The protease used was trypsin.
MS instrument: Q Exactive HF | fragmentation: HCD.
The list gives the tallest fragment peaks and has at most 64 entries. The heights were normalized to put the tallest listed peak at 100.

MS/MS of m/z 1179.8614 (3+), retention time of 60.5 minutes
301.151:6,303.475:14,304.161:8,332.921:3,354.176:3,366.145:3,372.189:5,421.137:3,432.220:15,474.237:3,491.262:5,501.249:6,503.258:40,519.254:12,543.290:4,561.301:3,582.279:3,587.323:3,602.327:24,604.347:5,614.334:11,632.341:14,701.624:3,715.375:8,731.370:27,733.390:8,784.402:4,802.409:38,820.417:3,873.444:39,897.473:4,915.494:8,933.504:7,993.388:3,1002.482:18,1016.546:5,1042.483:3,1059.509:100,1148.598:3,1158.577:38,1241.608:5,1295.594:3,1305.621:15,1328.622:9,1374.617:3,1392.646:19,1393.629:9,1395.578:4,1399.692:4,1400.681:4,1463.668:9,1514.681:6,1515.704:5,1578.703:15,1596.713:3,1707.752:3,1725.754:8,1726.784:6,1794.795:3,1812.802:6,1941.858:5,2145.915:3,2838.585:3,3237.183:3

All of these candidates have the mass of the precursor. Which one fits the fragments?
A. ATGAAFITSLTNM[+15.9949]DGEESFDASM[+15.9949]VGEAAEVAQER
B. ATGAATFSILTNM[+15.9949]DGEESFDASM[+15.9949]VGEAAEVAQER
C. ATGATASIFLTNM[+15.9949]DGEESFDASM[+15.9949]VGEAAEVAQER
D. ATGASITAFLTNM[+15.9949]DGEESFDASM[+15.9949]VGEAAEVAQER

A
Match counts for b and y ions: 27 for A, 24 for B, 23 for C and 23 for D.

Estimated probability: 99%
Explained peaks: b4 (301.151) | y2 (304.161) | b5-H2O (354.176) | b5 (372.189) | internal DASM[+15.9949] (421.137) | y3 (432.220) | a6 (491.262) | b6-H2O (501.249) | y4 (503.258) | b6 (519.254) | y5 (602.327) | a7 (604.347) | b7-H2O (614.334) | b7 (632.341) | b8-H2O (715.375) | y6 (731.370) | b8 (733.390) | y7-H2O (784.402) | y7 (802.409) | b9 (820.417) | y8 (873.444) | b10-H2O (915.494) | b10 (933.504) | y9 (1002.482) | b11-H2O (1016.546) | y10-NH3 (1042.483) | y10 (1059.509) | b12 (1148.598) | y11 (1158.577) | y12-CH4SO (1241.608) | y12 (1305.621) | y13-H2O (1374.617) | y13 (1392.646) | b14-NH3 (1393.629) | y14-CH4SO (1399.692) | y14 (1463.668) | y15 (1578.703) | b16 (1596.713) | b17-H2O (1707.752) | b17 (1725.754) | b18-H2O (1794.795) | b18 (1812.802) | y18 (1941.858) | b21 (2145.915)